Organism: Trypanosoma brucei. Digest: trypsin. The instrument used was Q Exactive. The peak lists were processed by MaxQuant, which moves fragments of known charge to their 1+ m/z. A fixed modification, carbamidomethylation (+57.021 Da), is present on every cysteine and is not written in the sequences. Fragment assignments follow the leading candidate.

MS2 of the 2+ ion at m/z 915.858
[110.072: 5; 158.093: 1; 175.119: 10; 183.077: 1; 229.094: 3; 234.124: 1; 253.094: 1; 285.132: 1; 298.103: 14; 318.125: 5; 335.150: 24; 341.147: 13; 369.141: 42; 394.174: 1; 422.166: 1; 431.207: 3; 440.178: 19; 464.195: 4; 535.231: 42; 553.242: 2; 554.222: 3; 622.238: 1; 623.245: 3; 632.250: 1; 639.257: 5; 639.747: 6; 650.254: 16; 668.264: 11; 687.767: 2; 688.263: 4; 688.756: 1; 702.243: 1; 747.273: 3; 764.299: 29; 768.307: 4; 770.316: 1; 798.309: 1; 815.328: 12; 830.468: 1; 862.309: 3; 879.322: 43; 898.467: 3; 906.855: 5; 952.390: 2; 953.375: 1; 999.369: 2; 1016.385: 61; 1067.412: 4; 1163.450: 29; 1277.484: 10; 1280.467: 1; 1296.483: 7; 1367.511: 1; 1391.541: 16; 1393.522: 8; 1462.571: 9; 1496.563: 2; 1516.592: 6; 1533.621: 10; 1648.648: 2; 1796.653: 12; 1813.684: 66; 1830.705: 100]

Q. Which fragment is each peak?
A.
175.119 y_1 +R
335.150 y_2 +C
464.195 y_3 +E
535.231 y_4 +A
650.254 y_5 +D
764.299 y_6 +N
879.322 y_7 +D
1016.385 y_8 +H
1163.450 y_9 +F
1277.484 y_10 +N
639.257 y_10²⁺
1391.541 y_11 +N
1462.571 y_12 +A
1533.621 y_13 +A
1648.648 y_14 +D
183.077 b_2 +[Gln->pyro-Glu]-QA
298.103 b_3 +D
369.141 b_4 +A
440.178 b_5 +A
554.222 b_6 +N
668.264 b_7 +N
815.328 b_8 +F
952.390 b_9 +H
1067.412 b_10 +D
1296.483 b_12 +ND
1367.511 b_13 +A
1496.563 b_14 +E
158.093 y_1-NH3
318.125 y_2-NH3
632.250 y_5-H2O
747.273 y_6-NH3
862.309 y_7-NH3
999.369 y_8-NH3
687.767 y_11-NH3²⁺
1516.592 y_13-NH3
422.166 b_5-H2O
798.309 b_8-NH3
639.747 b_12-H2O²⁺
341.147 a_4
906.855 p-H2O²⁺
1830.705 p
229.094 NN internal
253.094 HD internal
285.132 FH internal
110.072 imm. H

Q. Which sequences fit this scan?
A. [Gln->pyro-Glu]-QADAANNFHDNDAECR 99%